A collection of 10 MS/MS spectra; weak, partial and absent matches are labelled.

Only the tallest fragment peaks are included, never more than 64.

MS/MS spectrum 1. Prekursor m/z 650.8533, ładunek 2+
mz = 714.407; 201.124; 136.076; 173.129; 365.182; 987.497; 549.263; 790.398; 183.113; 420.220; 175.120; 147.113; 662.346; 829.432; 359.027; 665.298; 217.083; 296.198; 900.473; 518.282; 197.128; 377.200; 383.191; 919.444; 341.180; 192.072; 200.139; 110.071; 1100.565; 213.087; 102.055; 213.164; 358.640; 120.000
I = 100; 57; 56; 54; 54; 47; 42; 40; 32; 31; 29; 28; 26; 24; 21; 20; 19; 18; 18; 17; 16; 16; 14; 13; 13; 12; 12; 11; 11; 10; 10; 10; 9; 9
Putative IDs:
- ISLSADPVE(me)EVK (0.45)
- ISLSADPVEE(me)VK (0.45)
Localization is not certain.
Taxon: Bacillus subtilis; Measured neutral mass: 1299.692 Da
Ions assigned (first sequence):
102.055,Imm-E
147.113,y(1)
173.129,a(2)
183.113,b(2)-H2O
197.128,internal-PV
201.124,b(2)
213.087,internal-DP
296.198,b(3)-H2O
383.191,internal-ADPV
518.282,y(4)
714.407,y(6)
829.432,y(7)
900.473,y(8)
987.497,y(9)
1100.565,y(10)

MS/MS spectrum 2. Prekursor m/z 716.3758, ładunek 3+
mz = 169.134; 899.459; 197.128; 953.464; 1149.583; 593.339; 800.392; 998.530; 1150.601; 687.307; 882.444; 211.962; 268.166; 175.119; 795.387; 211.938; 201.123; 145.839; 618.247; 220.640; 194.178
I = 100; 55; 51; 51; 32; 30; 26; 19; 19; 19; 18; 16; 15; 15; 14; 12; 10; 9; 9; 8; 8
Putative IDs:
- N(deam)GYHTILVVPVASSDGFITR (0.80)
Measured neutral mass: 2146.106 Da
Ions assigned:
169.134,internal-VP-CO
175.119,y(1)
197.128,internal-VP
268.166,internal-PVA
593.339,y(5)
687.307,b(6)
795.387,y(7)
800.392,b(7)
899.459,b(8)
953.464,y(9)
998.530,b(9)
1149.583,y(11)

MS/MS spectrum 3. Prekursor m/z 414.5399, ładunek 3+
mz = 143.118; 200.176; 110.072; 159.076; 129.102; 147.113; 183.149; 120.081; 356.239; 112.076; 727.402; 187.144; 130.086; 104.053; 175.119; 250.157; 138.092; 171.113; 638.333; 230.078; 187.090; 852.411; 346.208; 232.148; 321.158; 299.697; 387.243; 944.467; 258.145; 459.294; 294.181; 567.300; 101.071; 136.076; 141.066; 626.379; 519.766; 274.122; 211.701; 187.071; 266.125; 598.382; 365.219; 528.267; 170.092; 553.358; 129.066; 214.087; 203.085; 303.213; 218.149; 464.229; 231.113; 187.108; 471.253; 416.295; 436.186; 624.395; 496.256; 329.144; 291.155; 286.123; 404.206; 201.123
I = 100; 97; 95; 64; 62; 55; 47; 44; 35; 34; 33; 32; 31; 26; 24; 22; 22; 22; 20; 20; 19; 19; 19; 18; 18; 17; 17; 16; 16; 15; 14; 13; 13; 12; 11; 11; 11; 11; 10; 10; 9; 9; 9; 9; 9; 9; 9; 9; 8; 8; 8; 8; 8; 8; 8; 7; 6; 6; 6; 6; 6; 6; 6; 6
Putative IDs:
- DANDVCAHIRK (0.90)
Taxon: Bacillus subtilis; Measured neutral mass: 1240.598 Da
Ions assigned:
110.072,Imm-H
129.102,y(1)-H2O
130.086,y(1)-NH3
147.113,y(1)
159.076,a(2)
187.071,b(2)
274.122,internal-VCA
303.213,y(2)
329.144,internal-NDV
416.295,y(3)
471.253,y(8) 2+
519.766,y(9)-NH3 2+
528.267,y(9) 2+
553.358,y(4)
624.395,y(5)
727.402,y(6)

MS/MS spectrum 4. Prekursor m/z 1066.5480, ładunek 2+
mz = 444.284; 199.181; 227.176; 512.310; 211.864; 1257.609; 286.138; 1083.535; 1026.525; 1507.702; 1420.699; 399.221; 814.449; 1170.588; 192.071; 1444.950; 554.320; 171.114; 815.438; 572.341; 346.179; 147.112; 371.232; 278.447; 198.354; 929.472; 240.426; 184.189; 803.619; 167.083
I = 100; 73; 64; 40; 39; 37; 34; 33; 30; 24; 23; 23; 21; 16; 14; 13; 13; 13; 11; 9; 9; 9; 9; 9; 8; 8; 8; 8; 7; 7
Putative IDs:
- IILGDLSYSSGPN(deam)NQQPSIK (0.80)
- IILGDLSYSSGPNN(deam)QQPSIK (0.10)
- IILGDLSYSSGPNNQ(deam)QPSIK (0.05)
Localization is not certain.
Taxon: Bacillus subtilis; Measured neutral mass: 2131.081 Da
Ions assigned (first sequence):
147.112,y(1)
171.114,internal-LG
199.181,a(2)
227.176,b(2)
286.138,internal-LGD
444.284,y(4)
512.310,b(5)
572.341,y(5)
814.449,y(7)
929.472,y(8)
1026.525,y(9)
1083.535,y(10)
1170.588,y(11)
1257.609,y(12)
1507.702,y(14)

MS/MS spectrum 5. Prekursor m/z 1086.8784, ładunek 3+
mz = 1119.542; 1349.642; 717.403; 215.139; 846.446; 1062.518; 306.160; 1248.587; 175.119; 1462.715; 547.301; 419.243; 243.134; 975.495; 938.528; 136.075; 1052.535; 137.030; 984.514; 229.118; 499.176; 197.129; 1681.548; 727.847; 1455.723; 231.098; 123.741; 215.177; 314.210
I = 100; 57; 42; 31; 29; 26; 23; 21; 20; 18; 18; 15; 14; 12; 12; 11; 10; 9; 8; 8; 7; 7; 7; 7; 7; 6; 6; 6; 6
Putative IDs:
- EIDLRTPINEDGTVEIITEGSEEGLQIMR selected as M+1 (0.98)
Taxon: Bacillus subtilis; Measured neutral mass: 3257.613 Da (M+1 peak)
Ions assigned:
175.119,y(1)
215.139,a(2)
229.118,internal-ID
231.098,internal-TE
243.134,b(2)
306.160,y(2)
419.243,y(3)
547.301,y(4)
717.403,y(6)
727.847,b(13) 2+
846.446,y(7)
938.528,b(8)
975.495,y(8)
1062.518,y(9)
1119.542,y(10)
1248.587,y(11)
1349.642,y(12)
1462.715,y(13)

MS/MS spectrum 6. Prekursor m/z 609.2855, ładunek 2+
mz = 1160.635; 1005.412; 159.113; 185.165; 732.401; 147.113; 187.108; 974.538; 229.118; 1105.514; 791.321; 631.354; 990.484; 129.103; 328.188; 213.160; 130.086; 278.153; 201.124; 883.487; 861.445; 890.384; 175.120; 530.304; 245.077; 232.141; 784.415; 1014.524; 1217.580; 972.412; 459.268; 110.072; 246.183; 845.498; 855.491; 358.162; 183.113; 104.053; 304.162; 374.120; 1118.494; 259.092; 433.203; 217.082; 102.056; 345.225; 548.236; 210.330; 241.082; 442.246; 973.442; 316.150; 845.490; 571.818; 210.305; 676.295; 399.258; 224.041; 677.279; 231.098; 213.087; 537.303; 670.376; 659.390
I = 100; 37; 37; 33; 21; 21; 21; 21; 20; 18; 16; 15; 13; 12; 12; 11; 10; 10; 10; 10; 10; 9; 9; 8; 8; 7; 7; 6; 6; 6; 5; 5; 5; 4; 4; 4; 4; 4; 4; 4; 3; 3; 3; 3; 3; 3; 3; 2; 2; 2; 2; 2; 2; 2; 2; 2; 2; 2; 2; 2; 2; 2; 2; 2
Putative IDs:
- VLDVNEN(deam)EER (0.85)
- VLDVN(deam)ENEER (0.15)
Localization is not certain.
Precursor error: -0.6 ppm; Taxon: Bacillus subtilis; Measured neutral mass: 1216.556 Da
Ions assigned (first sequence):
102.056,Imm-E
175.120,y(1)
185.165,a(2)
213.160,b(2)
304.162,y(2)
328.188,b(3)
374.120,internal-EN(deam)E
433.203,y(3)
548.236,y(4)
677.279,y(5)
791.321,y(6)
890.384,y(7)
1005.412,y(8)
1118.494,y(9)

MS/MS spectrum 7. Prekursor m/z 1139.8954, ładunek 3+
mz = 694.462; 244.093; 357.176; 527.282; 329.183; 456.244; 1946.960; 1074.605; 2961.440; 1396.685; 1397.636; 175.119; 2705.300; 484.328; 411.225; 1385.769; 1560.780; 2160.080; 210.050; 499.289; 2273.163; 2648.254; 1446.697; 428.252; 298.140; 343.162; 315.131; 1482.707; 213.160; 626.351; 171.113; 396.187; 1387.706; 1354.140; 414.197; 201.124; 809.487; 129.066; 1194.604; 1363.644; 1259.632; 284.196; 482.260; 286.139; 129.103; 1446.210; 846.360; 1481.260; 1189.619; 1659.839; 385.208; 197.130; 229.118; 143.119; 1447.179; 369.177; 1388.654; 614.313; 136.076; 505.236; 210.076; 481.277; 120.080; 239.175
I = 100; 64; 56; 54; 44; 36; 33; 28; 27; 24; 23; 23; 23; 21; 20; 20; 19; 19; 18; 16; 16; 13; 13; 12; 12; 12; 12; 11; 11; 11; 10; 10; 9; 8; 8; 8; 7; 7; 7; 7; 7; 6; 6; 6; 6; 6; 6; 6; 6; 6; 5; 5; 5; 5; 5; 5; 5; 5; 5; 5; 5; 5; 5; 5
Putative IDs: no reliable match
Measured neutral mass: 3416.664 Da

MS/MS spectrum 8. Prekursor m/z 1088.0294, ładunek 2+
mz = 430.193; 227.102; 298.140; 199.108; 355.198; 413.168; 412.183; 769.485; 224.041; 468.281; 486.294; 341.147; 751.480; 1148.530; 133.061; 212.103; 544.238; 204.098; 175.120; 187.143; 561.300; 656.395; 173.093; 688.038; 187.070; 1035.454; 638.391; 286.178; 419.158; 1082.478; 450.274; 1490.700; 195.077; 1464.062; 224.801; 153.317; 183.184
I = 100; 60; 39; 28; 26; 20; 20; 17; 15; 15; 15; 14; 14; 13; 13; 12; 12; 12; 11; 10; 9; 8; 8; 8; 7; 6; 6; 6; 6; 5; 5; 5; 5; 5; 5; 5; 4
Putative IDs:
- TAISLLGLLDSEADTMNPEAN (0.90)
Precursor error: +1.4 ppm; Taxon: Bacillus subtilis; Measured neutral mass: 2174.044 Da; Peptide ends: one end was not made by the enzyme
Ions assigned:
133.061,y(1)
173.093,b(2)
187.070,y(2)-NH3
199.108,internal-PE-CO
204.098,y(2)
212.103,internal-NP
227.102,internal-PE
286.178,b(3)
298.140,internal-PEA
341.147,internal-NPE
355.198,b(4)-H2O
412.183,y(4)-H2O
413.168,y(4)-NH3
419.158,internal-ADTM
430.193,y(4)
468.281,b(5)-H2O
486.294,b(5)
544.238,y(5)
638.391,b(7)-H2O
656.395,b(7)
751.480,b(8)-H2O
769.485,b(8)

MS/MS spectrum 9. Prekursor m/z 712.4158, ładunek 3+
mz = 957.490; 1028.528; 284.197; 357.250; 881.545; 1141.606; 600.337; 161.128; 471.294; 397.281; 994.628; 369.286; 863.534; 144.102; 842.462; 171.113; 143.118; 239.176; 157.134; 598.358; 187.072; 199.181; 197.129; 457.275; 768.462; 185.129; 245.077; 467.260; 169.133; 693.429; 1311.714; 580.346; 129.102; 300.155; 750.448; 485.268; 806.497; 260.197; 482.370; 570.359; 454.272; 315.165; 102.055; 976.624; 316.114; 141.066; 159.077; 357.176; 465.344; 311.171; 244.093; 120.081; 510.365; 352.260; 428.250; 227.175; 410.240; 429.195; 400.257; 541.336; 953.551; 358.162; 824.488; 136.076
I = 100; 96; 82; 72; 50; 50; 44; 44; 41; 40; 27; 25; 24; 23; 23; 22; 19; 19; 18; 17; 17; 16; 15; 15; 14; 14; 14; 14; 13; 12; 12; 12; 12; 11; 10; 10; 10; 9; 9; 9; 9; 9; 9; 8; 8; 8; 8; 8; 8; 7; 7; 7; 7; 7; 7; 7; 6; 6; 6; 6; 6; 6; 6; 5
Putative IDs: not identified
Measured neutral mass: 2134.226 Da

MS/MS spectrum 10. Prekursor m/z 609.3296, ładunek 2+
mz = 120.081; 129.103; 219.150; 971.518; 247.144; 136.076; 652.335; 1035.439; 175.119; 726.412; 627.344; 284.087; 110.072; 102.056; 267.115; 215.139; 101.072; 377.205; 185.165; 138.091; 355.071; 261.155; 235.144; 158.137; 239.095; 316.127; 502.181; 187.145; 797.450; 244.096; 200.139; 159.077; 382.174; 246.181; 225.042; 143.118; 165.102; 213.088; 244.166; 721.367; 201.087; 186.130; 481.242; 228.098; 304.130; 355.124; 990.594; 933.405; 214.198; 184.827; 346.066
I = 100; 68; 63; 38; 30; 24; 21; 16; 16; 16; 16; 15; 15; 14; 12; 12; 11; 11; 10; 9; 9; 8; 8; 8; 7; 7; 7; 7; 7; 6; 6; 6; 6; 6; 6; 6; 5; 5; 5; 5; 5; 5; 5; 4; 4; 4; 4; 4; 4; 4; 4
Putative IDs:
- VFSSAVAN(-nh3)GGVVK (0.35)
Measured neutral mass: 1216.645 Da
Ions assigned:
120.081,Imm-F
129.103,y(1)-H2O
219.150,a(2)
246.181,y(2)
247.144,b(2)
627.344,y(7)
726.412,y(8)
797.450,y(9)
971.518,y(11)

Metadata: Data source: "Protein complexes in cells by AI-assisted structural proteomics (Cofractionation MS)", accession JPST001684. Derived from Bacillus subtilis subsp. subtilis str. 168. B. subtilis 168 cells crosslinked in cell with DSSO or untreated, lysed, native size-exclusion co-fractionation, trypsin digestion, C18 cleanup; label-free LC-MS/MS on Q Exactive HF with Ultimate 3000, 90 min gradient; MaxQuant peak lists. Cleaved with trypsin.